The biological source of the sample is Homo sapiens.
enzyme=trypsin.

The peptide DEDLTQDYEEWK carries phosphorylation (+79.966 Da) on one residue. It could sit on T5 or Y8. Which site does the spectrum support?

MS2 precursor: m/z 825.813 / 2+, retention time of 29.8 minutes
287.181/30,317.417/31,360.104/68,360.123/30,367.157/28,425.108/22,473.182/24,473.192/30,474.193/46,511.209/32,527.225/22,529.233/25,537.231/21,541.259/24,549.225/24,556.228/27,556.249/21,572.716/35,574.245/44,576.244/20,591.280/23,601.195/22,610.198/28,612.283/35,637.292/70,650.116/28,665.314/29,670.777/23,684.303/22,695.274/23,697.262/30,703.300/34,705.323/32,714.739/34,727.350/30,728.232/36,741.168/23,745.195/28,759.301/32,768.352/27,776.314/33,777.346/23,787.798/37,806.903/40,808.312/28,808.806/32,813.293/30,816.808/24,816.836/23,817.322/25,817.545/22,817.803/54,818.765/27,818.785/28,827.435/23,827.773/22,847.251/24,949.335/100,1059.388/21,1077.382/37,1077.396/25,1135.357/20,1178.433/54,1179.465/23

So it is Y8: DEDLTQDY(ph)EEWK. b7 at 817.322, y6 at 949.335 and y7 at 1077.396 can be explained by Y8 but not by T5.

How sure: confident, 99%
Fragment assignments:
* 949.34 = y6
* 360.10 = b3
* 1178.43 = y8
* 759.30 = y11-H2O++
* 473.19 = b4
* 556.23 = b5-H2O
* 1077.40 = y7
* 817.32 = b7
* 816.81 = precursor-H2O++
* 695.27 = y10-NH3++
* 591.28 = y4
* 1059.39 = y7-H2O